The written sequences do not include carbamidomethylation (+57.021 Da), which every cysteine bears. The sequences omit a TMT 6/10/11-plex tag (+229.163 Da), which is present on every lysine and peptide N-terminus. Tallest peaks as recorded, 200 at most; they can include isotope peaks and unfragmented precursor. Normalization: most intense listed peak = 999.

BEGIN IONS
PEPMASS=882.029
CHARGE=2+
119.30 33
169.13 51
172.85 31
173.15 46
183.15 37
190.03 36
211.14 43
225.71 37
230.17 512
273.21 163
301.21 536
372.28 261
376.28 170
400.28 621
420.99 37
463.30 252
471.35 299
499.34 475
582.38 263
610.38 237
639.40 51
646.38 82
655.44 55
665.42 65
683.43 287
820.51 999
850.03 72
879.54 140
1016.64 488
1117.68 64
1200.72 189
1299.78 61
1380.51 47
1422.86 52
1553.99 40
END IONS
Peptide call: AVVM[+15.9949]TPVPLFSK (almost certain)
PTMs: oxidation on M4
Molecular formula: C77[13C]8H141N15[15N]2O20S
Calculated monoisotopic mass: 1762.0469 Da
Explained intensity: 89%
Bonds covered: 9 of 11
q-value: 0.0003
Protein: Cyclin-G-associated kinase (GAK, O14976)
Taxon: Homo sapiens
Precursor neutral mass: 1762.043 Da
Order not shown by the fragments: P6-V7, P8-L9
Fragment ions: 183.15 [int PL-CO], 211.14 [int PL], 230.17 [whole tag], 273.21 [a1], 301.21 [b1], 372.28 [a2], 376.28 [y1], 400.28 [b2], 463.30 [y2], 471.35 [a3], 499.34 [b3], 582.38 [b4-CH4SO], 610.38 [y3], 646.38 [b4], 683.43 [b5-CH4SO], 820.51 [y5], 850.03 [precursor-CH4SO++], 1016.64 [y7], 1117.68 [y8], 1200.72 [y9-CH4SO]

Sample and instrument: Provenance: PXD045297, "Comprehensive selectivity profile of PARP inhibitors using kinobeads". The sample is from Homo sapiens. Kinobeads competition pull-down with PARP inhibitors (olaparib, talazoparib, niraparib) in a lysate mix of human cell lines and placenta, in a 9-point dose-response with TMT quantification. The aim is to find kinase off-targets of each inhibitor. Enzyme: trypsin.